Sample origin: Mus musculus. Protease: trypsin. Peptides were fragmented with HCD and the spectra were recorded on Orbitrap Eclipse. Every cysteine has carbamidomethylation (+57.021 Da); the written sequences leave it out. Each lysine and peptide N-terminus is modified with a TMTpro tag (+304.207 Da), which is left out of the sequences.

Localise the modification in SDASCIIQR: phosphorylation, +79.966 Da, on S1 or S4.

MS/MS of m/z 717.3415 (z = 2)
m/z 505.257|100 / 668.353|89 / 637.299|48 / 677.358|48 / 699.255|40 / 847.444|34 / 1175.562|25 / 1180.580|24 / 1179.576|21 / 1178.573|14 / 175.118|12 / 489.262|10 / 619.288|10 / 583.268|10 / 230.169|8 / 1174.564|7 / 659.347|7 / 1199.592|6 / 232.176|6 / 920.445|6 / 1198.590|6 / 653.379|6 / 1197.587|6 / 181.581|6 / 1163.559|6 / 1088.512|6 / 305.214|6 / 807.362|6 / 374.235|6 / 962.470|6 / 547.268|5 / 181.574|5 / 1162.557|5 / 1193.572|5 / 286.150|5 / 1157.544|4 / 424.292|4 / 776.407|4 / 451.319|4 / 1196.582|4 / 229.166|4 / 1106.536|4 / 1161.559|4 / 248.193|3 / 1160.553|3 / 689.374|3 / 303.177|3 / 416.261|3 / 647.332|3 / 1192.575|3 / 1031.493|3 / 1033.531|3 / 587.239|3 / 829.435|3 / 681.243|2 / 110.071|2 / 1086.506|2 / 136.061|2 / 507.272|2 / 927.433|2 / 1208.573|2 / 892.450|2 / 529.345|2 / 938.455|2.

On the basis of y6 at 776.407, y7 at 847.444 and y8 at 962.470, the site that fits is S1, not S4. S1 is the site: S[Phospho]DASCIIQR.

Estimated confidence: very high, 99%
Labelled peaks:
ion	m/z
y1	175.12
y2	303.18
y3	416.26
y4	529.35
y5	689.37
y6	776.41
y7	847.44
y8	962.47
b2	587.24
y2-NH3	286.15
y7-H2O	829.44
b2-H3PO4	489.26
b4-H3PO4	647.33
b5-H3PO4	807.36
b6-H3PO4	920.45
b7-H3PO4	1033.53
parent-H3PO4^2	668.35
tag ion	305.21